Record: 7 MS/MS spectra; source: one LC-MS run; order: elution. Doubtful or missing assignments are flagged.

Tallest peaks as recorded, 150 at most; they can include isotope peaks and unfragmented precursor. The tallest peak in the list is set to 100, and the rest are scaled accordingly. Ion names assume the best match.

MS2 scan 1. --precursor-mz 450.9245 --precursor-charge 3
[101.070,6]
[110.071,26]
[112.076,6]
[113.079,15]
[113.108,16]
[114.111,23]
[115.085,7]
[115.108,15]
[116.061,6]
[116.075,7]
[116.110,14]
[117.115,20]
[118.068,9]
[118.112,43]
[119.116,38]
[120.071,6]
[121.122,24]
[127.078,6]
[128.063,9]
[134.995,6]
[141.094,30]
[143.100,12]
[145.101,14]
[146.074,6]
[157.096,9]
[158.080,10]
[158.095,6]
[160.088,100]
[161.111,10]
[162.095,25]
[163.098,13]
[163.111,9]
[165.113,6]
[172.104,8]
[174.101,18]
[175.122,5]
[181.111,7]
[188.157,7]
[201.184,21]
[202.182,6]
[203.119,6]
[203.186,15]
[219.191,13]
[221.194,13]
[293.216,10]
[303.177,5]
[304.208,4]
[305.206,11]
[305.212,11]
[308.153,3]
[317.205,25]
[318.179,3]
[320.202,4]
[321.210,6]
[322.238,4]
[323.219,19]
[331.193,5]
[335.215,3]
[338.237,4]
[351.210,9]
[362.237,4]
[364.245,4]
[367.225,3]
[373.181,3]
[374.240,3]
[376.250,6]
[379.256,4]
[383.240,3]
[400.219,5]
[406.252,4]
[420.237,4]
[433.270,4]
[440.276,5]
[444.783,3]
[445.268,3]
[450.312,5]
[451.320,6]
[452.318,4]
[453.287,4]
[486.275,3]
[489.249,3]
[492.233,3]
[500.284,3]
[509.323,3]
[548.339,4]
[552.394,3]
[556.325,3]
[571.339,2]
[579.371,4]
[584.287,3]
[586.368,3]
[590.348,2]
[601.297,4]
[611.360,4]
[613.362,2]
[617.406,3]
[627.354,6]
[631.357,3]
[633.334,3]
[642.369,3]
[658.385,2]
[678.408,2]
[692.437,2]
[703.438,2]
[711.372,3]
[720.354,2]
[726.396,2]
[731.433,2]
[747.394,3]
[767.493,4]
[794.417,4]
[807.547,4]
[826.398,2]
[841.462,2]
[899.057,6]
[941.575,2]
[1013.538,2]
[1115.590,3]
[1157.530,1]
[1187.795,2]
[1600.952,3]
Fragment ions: nothing assigned
Ranking: unidentified

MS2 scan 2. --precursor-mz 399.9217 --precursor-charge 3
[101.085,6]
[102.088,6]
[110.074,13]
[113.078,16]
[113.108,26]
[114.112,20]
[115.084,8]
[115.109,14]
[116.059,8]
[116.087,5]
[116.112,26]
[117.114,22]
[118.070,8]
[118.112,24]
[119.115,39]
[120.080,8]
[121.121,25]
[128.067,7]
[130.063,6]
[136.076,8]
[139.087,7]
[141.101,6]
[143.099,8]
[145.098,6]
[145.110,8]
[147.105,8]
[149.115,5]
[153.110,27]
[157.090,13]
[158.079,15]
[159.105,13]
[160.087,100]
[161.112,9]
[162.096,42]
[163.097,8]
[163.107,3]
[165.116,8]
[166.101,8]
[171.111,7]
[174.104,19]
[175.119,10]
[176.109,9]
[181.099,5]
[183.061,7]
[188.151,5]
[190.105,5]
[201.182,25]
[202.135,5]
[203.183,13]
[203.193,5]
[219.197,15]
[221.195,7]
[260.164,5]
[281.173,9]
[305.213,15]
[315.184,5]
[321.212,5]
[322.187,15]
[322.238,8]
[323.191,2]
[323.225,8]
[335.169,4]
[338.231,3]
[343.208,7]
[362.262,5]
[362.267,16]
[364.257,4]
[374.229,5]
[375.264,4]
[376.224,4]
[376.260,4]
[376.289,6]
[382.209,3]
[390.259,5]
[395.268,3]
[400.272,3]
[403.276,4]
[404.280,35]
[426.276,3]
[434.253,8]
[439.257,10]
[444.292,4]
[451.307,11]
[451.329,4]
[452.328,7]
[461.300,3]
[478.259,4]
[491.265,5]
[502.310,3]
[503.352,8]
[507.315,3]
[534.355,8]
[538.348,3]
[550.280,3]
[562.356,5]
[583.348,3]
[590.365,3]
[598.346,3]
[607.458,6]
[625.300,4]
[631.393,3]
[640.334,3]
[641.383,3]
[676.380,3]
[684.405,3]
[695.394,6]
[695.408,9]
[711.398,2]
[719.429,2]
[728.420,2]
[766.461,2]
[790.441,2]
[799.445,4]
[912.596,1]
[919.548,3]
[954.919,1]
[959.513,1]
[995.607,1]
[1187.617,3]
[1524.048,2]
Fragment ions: nothing assigned
Ranking: unidentified

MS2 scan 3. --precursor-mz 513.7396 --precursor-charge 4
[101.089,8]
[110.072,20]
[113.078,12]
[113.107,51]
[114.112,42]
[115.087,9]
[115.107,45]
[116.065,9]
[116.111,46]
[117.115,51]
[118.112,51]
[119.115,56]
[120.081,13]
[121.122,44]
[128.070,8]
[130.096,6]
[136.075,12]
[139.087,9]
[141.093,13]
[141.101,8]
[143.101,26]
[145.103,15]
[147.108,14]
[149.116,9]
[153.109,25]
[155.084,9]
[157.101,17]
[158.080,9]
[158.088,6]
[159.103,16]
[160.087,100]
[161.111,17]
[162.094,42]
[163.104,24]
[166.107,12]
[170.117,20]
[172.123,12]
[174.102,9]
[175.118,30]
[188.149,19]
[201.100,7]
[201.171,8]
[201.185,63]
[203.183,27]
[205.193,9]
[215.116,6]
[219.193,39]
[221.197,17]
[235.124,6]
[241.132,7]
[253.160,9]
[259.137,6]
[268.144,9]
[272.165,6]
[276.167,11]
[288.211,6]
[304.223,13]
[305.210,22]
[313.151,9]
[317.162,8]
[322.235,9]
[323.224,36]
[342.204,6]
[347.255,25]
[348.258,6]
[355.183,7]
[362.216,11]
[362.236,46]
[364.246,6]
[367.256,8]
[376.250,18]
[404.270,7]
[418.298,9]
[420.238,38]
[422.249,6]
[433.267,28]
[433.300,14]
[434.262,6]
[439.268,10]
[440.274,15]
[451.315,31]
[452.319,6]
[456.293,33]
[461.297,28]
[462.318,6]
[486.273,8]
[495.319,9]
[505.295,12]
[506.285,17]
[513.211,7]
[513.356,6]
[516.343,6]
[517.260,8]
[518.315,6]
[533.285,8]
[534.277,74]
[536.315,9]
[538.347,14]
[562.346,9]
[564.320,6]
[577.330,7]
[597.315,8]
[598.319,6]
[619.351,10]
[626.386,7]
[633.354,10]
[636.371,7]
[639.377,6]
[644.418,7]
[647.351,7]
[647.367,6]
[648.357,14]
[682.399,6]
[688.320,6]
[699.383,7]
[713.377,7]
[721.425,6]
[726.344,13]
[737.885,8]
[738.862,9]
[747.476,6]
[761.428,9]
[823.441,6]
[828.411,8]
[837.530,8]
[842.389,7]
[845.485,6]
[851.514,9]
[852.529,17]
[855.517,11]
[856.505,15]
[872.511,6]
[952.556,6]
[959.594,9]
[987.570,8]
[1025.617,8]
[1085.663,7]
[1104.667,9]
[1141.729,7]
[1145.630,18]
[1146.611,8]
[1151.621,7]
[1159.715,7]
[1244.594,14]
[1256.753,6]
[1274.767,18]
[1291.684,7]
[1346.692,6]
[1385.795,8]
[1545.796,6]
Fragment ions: nothing assigned
Ranking: not identified

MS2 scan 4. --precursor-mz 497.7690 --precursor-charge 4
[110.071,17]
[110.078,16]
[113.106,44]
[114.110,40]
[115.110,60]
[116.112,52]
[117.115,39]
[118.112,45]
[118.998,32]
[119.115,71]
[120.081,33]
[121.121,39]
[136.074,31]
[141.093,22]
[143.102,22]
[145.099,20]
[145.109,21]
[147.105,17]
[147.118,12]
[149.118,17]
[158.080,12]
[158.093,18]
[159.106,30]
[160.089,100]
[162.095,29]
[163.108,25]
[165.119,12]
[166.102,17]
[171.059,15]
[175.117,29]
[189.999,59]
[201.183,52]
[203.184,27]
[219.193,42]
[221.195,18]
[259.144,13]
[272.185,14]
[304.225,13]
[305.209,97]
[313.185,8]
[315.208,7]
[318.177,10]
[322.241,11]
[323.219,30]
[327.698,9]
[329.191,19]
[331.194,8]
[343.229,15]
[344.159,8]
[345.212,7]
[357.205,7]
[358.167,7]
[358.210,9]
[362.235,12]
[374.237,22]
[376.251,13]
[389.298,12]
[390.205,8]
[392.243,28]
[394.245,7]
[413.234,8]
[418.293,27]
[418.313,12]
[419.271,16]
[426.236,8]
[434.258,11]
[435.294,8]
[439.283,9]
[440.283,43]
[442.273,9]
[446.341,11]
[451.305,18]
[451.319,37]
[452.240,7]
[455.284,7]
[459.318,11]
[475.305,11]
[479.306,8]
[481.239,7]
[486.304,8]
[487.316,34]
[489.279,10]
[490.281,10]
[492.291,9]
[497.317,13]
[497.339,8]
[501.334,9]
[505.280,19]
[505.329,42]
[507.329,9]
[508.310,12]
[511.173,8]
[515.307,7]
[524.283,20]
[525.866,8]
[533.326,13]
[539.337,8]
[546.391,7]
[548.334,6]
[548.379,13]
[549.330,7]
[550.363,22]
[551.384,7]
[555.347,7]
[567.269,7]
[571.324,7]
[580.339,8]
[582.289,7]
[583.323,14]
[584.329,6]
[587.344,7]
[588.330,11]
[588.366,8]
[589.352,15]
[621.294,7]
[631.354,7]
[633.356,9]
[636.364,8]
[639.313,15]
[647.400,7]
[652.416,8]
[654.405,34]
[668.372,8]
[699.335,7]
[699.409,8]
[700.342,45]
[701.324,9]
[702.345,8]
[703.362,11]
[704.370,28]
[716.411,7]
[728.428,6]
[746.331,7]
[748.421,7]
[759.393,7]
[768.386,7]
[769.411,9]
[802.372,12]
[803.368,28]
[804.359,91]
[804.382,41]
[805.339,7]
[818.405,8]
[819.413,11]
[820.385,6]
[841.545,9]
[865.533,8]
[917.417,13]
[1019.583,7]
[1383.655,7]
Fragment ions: nothing assigned
Ranking: unknown

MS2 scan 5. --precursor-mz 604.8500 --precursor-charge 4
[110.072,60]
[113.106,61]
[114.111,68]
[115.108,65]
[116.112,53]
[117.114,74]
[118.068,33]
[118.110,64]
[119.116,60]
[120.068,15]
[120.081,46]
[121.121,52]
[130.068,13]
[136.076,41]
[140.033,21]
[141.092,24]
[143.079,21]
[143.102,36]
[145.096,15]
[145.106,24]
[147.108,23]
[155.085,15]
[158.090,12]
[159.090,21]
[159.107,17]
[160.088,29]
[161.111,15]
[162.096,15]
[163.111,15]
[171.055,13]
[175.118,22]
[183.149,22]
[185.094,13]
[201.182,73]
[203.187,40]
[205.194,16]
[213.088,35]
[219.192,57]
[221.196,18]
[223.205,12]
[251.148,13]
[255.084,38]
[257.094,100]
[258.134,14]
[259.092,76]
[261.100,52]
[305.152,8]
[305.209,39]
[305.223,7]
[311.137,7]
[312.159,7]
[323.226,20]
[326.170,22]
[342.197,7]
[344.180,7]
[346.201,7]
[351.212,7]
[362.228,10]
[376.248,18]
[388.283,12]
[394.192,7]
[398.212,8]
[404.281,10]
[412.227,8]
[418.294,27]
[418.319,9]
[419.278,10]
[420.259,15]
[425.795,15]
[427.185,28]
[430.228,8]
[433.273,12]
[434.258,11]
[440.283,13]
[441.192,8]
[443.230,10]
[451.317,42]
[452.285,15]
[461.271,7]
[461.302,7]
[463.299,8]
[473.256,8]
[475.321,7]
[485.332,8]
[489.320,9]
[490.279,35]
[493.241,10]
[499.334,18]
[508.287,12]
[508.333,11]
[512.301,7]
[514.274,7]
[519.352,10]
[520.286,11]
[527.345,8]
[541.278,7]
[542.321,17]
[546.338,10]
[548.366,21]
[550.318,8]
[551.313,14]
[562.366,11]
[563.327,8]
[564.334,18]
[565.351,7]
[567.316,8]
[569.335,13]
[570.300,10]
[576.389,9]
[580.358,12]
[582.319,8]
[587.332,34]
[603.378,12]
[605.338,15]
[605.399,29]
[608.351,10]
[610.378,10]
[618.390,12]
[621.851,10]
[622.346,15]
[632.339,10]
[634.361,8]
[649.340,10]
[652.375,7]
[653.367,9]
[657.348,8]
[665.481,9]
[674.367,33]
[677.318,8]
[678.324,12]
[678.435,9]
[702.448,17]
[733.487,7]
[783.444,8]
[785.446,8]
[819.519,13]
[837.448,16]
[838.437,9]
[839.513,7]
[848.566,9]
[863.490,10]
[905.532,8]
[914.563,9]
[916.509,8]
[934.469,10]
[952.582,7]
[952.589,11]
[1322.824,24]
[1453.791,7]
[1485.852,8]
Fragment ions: imm. H at 110.072; reporter at 113.106; reporter at 114.111; reporter at 115.108; reporter at 116.112; reporter at 117.114; reporter at 118.110; reporter at 119.116; reporter at 121.121; b1 at 376.248; b5++ at 420.259; y1 at 451.317; b7++ at 542.321; b4 at 702.448; b5 at 839.513; b6 at 952.589
Ranking:
- [iTRAQ8plex]-ANIVHLMLSSPEQIQK[iTRAQ8plex] [0.30]

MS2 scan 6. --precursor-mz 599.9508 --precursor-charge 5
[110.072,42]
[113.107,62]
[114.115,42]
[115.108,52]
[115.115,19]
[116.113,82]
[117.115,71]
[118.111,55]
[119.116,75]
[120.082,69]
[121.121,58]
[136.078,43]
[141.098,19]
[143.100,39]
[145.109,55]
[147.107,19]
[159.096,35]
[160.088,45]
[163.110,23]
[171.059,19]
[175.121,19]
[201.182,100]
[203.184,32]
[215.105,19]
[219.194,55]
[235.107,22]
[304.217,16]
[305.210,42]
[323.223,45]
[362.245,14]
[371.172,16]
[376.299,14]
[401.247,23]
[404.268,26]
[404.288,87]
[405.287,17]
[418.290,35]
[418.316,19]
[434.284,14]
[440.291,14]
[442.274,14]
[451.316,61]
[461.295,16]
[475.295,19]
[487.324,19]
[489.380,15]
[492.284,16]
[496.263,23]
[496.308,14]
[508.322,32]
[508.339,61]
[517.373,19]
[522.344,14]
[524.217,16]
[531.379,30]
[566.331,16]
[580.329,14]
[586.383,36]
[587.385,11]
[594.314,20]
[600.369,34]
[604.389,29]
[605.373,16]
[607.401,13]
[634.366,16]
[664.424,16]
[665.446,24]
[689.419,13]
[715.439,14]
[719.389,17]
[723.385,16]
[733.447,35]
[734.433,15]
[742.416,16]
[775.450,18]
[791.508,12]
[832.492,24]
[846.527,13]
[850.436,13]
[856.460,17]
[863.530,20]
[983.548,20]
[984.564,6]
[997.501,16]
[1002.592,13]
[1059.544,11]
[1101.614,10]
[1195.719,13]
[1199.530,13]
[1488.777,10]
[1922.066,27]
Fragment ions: reporter at 113.107; reporter at 114.115; reporter at 115.108; reporter at 115.115; reporter at 116.113; reporter at 117.115; reporter at 118.111; reporter at 119.116; reporter at 121.121; b1 at 404.288; b1 iso1 at 405.287; y1-NH3 at 434.284; y1 at 451.316; a2 at 489.380; y2 at 508.339; b2 at 517.373; b3-H2O at 586.383; b3-H2O iso1 at 587.385; b3 at 604.389; y3 at 607.401; y4 at 664.424; b4-H2O at 715.439; b4 at 733.447; y5-NH3 at 775.450; b5 at 846.527; y6 at 863.530
Ranking:
- [iTRAQ8plex]-VISELNGK[iTRAQ8plex]NIEDVIAQGVGK[iTRAQ8plex] [0.98]
Modifications: an iTRAQ 8-plex tag on the N-terminus, an iTRAQ 8-plex tag on K8 and an iTRAQ 8-plex tag on K20
Precursor error: -10.2 ppm
Intensity explained: 39%
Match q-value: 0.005

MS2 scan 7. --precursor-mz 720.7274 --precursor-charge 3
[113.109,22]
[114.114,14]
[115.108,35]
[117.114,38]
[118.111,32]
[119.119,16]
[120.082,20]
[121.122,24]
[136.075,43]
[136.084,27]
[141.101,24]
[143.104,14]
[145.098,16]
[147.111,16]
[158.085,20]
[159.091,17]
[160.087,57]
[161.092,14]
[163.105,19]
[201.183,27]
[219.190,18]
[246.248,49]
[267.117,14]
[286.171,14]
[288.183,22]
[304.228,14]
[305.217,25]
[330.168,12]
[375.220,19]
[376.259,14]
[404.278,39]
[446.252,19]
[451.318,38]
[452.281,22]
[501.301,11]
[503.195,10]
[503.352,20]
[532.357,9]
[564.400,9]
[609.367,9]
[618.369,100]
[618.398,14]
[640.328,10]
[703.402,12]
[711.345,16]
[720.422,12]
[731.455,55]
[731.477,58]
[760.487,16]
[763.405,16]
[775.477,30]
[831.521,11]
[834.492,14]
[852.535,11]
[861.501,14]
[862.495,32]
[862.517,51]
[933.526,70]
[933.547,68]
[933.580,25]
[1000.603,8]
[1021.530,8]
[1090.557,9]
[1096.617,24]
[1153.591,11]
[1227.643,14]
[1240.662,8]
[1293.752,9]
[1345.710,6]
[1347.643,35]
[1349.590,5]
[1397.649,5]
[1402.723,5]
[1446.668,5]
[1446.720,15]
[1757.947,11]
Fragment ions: nothing assigned
Ranking: unidentified

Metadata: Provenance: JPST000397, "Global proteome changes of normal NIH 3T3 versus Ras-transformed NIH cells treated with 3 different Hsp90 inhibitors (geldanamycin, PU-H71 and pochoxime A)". Organism(s): Mus musculus. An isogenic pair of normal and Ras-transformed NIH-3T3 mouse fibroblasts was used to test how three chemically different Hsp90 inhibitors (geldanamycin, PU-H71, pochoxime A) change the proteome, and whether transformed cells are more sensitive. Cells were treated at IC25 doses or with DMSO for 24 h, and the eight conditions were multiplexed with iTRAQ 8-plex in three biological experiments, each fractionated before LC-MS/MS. Recorded for this sample: material: cultured fibroblast cells; time: 24 h treatment; medium: DMEM with 10% fetal bovine serum; mixed in run: normal NIH-3T3 and Ras-transformed NIH-3T3 cells treated with vehicle (DMSO), geldanamycin, PU-H71 or pochoxime A. Digestion enzyme: trypsin. Acquisition instrument: TripleTOF 5600.